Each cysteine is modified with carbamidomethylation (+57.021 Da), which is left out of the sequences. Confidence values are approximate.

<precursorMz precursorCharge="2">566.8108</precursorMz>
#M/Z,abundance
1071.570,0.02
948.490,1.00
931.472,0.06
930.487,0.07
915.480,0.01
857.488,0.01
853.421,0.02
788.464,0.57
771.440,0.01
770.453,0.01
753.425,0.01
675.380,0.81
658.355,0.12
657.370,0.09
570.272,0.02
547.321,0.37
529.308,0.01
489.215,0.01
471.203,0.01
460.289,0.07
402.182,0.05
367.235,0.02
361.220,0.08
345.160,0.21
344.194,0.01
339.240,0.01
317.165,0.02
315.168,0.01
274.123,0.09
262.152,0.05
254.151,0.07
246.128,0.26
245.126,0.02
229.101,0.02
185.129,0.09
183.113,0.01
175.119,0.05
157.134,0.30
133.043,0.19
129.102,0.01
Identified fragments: 175.119 is y1 +R | 262.152 is y2 +S | 361.220 is y3 +V | 460.289 is y4 +V | 547.321 is y5 +S | 675.380 is y6 +Q | 788.464 is y7 +I | 948.490 is y8 +C | 185.129 is b2 +AI | 345.160 is b3 +C | 245.126 is y2-NH3 | 344.194 is y3-NH3 | 529.308 is y5-H2O | 657.370 is y6-H2O | 658.355 is y6-NH3 | 770.453 is y7-H2O | 771.440 is y7-NH3 | 930.487 is y8-H2O | 931.472 is y8-NH3 | 157.134 is a2 | 317.165 is a3 | 246.128 is int IC-CO | 274.123 is int IC | 315.168 is int QSV | 402.182 is int CIQ | 489.215 is int CIQS | 133.043 is imm. C(cam)
Best match: AICIQSVVSR
Assignment confidence: confident
Next best: none
Mods: only the fixed ones
Molecular formula: C47H85N15O15S
Monoisotopic mass: 1131.6070 Da
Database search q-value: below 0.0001
Protein: Uncharacterized protein (g.24733, A0A1B6GIP3)
Neutral mass: 1131.607 Da

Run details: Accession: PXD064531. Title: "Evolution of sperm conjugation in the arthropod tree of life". Experimental condition: organism: Cuerna striata; material: spermatostyles (pooled from several males); extract: SDS-PAGE gel slice, in-gel tryptic digest; fraction: gel slice 2. Peptides were generated by digestion with trypsin. Spectrometer: Orbitrap Fusion Lumos.